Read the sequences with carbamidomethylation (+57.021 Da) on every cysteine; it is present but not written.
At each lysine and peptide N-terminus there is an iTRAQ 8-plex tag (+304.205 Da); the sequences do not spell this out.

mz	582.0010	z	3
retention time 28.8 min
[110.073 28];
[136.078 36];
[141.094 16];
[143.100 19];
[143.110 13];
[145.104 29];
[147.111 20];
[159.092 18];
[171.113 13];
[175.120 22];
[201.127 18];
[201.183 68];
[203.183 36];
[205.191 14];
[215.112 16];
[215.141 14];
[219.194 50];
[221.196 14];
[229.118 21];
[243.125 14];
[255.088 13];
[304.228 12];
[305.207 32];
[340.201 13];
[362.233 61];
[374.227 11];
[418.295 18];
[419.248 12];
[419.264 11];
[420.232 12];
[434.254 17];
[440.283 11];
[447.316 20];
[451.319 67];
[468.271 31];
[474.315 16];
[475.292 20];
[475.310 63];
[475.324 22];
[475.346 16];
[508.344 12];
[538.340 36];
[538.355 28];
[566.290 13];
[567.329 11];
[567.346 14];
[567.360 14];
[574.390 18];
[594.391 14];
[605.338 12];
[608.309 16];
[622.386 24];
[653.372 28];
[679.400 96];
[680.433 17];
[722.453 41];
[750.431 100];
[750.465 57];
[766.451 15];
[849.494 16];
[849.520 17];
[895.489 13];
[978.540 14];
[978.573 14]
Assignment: GLFGAVELN[Deamidated]SK
Match probability: 99%
Modified residues: deamidation on N9
Elemental formula: C65[13C]14H130N18[15N]2O23
Precursor error: -12.4 ppm
Share of listed intensity explained: 33%
Cleavages seen: 10 of 10
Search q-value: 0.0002
Order not shown by the fragments: none
Fragment matches:
ion	m/z
b1+	362.23
a2+	447.32
y1+	451.32
b2+	475.32
y2+	538.36
a3+	594.39
b3+	622.39
y3+	653.37
b4+	679.40
b5+	750.43
y4+	766.45
b6+	849.52
y5+	895.49
b7+	978.54

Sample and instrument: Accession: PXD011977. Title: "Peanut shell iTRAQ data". This sample is of Arachis hypogaea origin. Experimental condition: run type: fraction series; material: shell; extract: high-pH reversed-phase peptide fraction; itraq channels: mixed treatment conditions. enzyme=trypsin. The instrument was TripleTOF 5600.